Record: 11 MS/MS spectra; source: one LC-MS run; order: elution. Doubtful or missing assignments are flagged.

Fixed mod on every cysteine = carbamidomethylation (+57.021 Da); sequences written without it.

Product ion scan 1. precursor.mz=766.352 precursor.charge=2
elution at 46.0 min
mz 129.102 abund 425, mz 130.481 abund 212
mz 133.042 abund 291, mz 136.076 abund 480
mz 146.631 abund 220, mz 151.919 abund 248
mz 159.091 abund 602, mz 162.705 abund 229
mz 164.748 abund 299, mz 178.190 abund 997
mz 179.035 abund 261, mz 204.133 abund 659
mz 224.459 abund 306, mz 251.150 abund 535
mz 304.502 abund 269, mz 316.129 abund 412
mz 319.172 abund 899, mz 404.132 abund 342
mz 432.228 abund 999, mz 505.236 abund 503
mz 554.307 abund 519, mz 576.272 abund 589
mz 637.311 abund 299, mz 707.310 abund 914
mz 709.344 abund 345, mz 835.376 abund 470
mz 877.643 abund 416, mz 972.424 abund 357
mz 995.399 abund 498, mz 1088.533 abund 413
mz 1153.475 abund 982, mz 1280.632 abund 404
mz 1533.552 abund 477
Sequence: WEQDYHLQPMGK
Confidence: 0.90
Next best: -
PTMs: none; Formula: C69H98N18O20S; Matched intensity: 27%; Bonds covered: 5 of 11; Observed mass: 1530.689 Da; Residues whose order the peaks leave open: W1-E2, D4-L7, P9-M10, G11-K12
Fragment annotation: y1-18 129.102 | immonium Y 136.076 | immonium W 159.091 | y2 204.133 | b2 316.129 | y4 432.228 | b7 972.424 | y9 1088.533

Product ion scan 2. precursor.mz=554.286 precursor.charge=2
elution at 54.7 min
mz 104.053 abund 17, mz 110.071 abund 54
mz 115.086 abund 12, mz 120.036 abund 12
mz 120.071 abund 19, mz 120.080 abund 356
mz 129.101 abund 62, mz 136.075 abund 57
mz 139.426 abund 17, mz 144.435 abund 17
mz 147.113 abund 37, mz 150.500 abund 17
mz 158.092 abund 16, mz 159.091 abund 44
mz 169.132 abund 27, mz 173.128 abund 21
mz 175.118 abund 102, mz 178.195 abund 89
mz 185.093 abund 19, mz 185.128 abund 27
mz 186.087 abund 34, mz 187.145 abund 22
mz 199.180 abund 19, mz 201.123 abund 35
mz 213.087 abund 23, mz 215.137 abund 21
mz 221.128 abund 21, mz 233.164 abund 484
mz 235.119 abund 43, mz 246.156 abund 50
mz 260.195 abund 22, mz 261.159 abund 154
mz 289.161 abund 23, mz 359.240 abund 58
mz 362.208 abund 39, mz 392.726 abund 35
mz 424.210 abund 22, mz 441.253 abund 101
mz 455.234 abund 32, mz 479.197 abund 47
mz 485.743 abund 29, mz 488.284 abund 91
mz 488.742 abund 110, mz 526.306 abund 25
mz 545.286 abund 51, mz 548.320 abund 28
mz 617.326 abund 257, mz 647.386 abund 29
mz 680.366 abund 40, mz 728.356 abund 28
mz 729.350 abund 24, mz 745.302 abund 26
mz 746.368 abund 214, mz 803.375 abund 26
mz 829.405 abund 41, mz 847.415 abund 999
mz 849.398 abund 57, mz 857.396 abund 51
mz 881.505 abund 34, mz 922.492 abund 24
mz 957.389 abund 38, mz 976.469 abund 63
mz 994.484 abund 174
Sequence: LFTEEELAR
Confidence: 0.99
Next best: -
PTMs: none; Formula: C49H78N12O17; Matched intensity: 70%; Bonds covered: 8 of 8; Observed mass: 1106.557 Da; Residues whose order the peaks leave open: none
Fragment annotation: immonium F 120.080 | y1-17 158.092 | y1 175.118 | internal-LA 185.128 | a2 233.164 | y2 246.156 | b2 261.159 | y3 359.240 | b3 362.208 | y7^2+ 424.210 | y4 488.284 | y8-18^2+ 488.742 | prec-18^2+ 545.286 | y5 617.326 | y6-18 728.356 | y6 746.368 | y7-18 829.405 | y7 847.415 | y8-18 976.469 | y8 994.484

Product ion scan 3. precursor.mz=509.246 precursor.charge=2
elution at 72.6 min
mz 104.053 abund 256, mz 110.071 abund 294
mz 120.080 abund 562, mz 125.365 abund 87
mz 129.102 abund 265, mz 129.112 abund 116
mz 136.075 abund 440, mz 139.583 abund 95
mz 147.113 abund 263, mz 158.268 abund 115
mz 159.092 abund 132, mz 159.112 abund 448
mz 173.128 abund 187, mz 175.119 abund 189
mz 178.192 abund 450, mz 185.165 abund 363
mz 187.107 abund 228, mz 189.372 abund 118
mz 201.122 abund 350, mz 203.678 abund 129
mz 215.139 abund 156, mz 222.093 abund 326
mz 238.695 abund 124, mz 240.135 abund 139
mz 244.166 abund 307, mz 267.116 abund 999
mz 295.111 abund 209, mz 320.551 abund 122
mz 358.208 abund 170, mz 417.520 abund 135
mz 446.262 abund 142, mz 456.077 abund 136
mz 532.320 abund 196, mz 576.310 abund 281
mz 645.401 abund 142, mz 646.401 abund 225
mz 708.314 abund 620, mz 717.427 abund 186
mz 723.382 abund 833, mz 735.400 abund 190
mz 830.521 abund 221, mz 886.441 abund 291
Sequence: MYFAFNPK
Confidence: 0.99
Next best: -
PTMs: none; Formula: C50H68N10O11S; Matched intensity: 43%; Bonds covered: 6 of 7; Observed mass: 1016.477 Da; Residues whose order the peaks leave open: A4-F5
Fragment annotation: immonium M 104.053 | immonium F 120.080 | y1-18 129.102 | immonium Y 136.075 | y1 147.113 | y2 244.166 | a2 267.116 | b2 295.111 | y3 358.208 | y5 576.310 | y6 723.382 | y7 886.441

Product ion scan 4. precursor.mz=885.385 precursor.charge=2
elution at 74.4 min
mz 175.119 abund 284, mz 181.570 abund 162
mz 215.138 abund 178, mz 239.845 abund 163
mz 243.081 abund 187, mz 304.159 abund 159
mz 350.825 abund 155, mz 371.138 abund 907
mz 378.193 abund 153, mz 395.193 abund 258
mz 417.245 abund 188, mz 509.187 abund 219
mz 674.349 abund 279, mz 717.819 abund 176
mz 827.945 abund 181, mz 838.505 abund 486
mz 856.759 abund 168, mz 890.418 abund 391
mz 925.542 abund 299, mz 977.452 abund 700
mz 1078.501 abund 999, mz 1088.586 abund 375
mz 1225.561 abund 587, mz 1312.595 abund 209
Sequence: [Gln->pyro-Glu]-QMQSSFTSSEQELER
Confidence: 0.99
Next best: -
PTMs: cyclisation to pyroglutamate on the N-terminus; Formula: C72H112N20O30S; Matched intensity: 62%; Bonds covered: 11 of 14; Observed mass: 1768.755 Da; Residues whose order the peaks leave open: Q1-M2, S9-E10, Q11-E12
Fragment annotation: y1 175.119 | b2 243.081 | y2 304.159 | b3 371.138 | y3 417.245 | y5 674.349 | y7 890.418 | y8 977.452 | y9 1078.501 | y10 1225.561 | y11 1312.595

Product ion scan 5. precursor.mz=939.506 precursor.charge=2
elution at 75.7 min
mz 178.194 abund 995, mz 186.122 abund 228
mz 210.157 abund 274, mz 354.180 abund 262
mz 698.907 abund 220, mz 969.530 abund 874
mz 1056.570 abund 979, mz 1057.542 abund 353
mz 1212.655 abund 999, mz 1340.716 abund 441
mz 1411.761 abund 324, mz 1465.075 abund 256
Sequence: LGGAPAAQGVSPSPSAILER
Confidence: 0.90
Next best: -
PTMs: none; Formula: C81H136N24O27; Matched intensity: 58%; Bonds covered: 5 of 19; Observed mass: 1876.997 Da; Residues whose order the peaks leave open: L1-A6, G9-V10, P12-R20
Fragment annotation: y9 969.530 | y10 1056.570 | y12 1212.655 | y13 1340.716 | y14 1411.761

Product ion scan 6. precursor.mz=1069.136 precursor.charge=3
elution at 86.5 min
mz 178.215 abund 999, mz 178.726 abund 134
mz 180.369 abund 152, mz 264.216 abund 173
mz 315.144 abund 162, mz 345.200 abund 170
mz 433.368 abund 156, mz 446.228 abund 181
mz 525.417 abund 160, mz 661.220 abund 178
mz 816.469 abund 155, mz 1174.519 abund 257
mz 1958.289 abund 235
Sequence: VEDQSIWPSMDDDEEESGAKVDSPLPSDK
Confidence: 0.60
Next best: -
Observed mass: 3204.386 Da
Fragment annotation: y4 446.228 | b21^2+ 1174.519

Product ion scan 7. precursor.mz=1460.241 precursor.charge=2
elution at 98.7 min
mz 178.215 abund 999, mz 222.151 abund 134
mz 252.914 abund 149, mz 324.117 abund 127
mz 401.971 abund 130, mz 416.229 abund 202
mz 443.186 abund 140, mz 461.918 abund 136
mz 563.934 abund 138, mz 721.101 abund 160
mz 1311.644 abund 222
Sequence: VEGGSPTLGLLGGSPSAQPGTGNVEAGIPSGR
Confidence: 0.60
Next best: -
Observed mass: 2918.467 Da
Fragment annotation: y4 416.229 | y14 1311.644

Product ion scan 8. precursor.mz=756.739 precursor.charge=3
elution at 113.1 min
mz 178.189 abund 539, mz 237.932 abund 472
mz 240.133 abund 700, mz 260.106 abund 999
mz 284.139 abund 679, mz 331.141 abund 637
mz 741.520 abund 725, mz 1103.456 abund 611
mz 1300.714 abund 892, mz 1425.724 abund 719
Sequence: VCAIGIAPWGIVENKEDLVGK
Confidence: 0.60
Next best: -
Observed mass: 2267.195 Da
Fragment annotation: b2 260.106 | b3 331.141 | y12 1300.714

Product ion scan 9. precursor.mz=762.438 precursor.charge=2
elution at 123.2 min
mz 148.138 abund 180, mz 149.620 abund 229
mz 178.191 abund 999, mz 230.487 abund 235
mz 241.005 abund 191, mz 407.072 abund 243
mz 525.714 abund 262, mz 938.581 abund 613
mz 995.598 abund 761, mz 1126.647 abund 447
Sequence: IGLNMGPVVAGVIGAR
Confidence: 0.60
Next best: -
Observed mass: 1522.861 Da
Fragment annotation: y10 938.581 | y11 995.598 | y12 1126.647

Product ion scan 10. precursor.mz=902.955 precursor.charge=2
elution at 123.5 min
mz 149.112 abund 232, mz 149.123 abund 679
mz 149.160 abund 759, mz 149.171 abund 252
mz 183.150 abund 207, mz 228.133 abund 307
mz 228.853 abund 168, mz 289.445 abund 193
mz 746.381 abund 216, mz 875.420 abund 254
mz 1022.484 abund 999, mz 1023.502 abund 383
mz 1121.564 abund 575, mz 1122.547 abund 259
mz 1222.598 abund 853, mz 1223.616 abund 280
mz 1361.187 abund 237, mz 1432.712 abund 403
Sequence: GISDPLTVFEQTEAAAR
Confidence: 0.90
Next best: -
PTMs: none; Formula: C78H125N21O28; Matched intensity: 40%; Bonds covered: 5 of 16; Observed mass: 1803.895 Da; Residues whose order the peaks leave open: G1-L6, Q11-R17
Fragment annotation: y7 746.381 | y8 875.420 | y9 1022.484 | y10 1121.564 | y11 1222.598

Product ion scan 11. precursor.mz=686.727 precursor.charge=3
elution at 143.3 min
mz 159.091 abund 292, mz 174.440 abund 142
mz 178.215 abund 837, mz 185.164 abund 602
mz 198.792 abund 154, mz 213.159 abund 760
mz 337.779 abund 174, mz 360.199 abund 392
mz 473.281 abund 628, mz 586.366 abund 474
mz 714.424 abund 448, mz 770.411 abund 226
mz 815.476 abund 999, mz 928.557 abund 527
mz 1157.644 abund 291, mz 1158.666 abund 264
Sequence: VLVGGGTGFIGTALTQLLNAR
Confidence: 0.90
Next best: -
PTMs: none; Formula: C92H156N26O27; Matched intensity: 70%; Bonds covered: 7 of 20; Observed mass: 2057.159 Da; Residues whose order the peaks leave open: V1-L2, V3-A13, N19-R21
Fragment annotation: a2 185.164 | b2 213.159 | y3 360.199 | y4 473.281 | y5 586.366 | y6 714.424 | b9-18 770.411 | y7 815.476 | y8 928.557

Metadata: Source organism: Homo sapiens. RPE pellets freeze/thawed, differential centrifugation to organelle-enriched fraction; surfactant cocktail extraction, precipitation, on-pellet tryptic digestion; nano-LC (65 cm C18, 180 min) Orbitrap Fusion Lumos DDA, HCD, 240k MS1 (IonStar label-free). Experimental condition: material: retinal pigment epithelium, organelle-enriched fraction; clinical group: no AMD (Minnesota Grading System stage 1). For digestion, trypsin was used. Instrument: Orbitrap Fusion Lumos.